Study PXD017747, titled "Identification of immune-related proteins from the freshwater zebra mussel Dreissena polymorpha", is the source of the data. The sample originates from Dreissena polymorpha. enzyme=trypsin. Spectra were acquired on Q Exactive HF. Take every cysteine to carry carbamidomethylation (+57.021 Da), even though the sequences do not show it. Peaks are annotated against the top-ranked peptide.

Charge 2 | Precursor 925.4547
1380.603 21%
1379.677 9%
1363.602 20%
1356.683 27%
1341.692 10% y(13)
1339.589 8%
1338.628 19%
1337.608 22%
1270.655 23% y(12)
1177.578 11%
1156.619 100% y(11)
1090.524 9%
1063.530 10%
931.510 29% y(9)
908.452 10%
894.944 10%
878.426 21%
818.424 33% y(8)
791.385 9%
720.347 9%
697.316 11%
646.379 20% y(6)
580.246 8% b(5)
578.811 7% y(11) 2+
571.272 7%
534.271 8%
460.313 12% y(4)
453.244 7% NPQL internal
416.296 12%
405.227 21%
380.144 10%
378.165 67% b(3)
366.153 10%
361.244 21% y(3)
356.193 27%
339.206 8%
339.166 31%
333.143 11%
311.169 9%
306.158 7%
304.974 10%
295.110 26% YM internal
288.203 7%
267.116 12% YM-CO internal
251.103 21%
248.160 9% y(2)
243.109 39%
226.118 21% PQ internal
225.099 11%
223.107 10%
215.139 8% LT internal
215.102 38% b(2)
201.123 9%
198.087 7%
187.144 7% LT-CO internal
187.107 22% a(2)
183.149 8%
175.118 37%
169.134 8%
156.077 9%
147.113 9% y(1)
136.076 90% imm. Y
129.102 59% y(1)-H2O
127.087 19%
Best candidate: DVYMANPQLGDADVLTK [99%]
Theoretical neutral mass: 1848.8928 Da
Precursor mass error: +1.1 ppm
Cleavages seen: 12 of 16
Protein: Formin-binding protein 1-like (DPMN_154553, A0A9D4FR11)
Protein positions: 400-416
Taxon: Dreissena polymorpha
Neutral mass: 1848.895 Da